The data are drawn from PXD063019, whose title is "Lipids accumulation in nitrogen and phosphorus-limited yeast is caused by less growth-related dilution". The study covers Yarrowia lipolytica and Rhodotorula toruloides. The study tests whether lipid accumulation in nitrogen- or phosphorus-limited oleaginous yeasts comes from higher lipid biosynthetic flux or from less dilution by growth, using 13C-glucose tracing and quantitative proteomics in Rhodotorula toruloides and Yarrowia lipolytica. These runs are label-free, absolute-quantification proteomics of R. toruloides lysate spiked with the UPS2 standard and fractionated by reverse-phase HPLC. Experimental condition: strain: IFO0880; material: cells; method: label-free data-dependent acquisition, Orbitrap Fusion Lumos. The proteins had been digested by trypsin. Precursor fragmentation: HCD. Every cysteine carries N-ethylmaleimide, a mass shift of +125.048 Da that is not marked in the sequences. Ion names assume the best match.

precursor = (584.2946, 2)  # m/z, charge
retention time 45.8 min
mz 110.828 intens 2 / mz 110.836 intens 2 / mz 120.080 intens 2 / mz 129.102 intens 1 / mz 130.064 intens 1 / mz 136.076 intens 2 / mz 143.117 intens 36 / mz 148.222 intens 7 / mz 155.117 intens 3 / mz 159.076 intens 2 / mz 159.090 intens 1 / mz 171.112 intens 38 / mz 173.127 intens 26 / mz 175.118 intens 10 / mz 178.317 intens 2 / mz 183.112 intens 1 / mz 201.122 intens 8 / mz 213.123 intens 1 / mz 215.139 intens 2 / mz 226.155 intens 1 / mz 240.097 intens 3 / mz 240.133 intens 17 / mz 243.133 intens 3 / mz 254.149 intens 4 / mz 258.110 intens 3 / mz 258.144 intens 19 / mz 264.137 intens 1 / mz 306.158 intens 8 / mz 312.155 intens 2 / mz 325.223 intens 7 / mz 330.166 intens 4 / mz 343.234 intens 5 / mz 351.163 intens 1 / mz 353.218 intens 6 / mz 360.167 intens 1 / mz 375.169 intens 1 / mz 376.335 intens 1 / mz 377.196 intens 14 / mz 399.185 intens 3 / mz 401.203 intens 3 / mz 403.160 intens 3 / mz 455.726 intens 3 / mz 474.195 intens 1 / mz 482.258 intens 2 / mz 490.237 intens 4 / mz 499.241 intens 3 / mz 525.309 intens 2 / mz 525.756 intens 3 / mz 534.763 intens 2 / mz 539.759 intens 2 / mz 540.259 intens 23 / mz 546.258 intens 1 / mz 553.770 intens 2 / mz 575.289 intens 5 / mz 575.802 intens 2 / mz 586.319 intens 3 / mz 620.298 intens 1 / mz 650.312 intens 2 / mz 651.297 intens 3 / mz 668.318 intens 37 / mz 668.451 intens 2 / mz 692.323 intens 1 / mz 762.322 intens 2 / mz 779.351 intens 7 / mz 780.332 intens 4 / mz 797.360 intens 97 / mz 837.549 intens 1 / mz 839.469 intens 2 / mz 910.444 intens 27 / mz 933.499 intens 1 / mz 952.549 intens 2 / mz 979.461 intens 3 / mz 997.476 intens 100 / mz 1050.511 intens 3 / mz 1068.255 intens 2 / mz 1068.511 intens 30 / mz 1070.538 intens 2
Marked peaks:
y1: 175.118
y2: 306.158
y3: 377.196
y4: 540.259
y5: 668.318
y6: 797.360
y6++: 399.185
y7: 910.444
y7++: 455.726
y8: 997.476
y8++: 499.241
y9: 1068.511
y9++: 534.763
b2: 171.112
b3: 258.144
y3-NH3: 360.167
y5-NH3: 651.297
y6-H2O: 779.351
y6-NH3: 780.332
y8-H2O: 979.461
y8-H2O++: 490.237
y9-H2O: 1050.511
y9-H2O++: 525.756
b3-H2O: 240.133
b4-H2O: 353.218
b5-H2O: 482.258
a2: 143.117
precursor-H2O++: 575.289
internal AS: 159.076
internal SI-CO: 173.127
internal SI-H2O: 183.112
internal SI: 201.122
internal IE-CO: 215.139
internal EQ-H2O: 240.097
internal IE: 243.133
internal EQ: 258.110
internal SIE-H2O: 312.155
internal SIE: 330.166
internal ASIE: 401.203
immonium Y: 136.076
Possible sequences: {"VASIEQYAMR": "confident"}
Mods: none
Calculated monoisotopic mass: 1166.5754 Da
Mass error: -0.6 ppm
Matched intensity: 88%
Cleavages seen: 9 of 9
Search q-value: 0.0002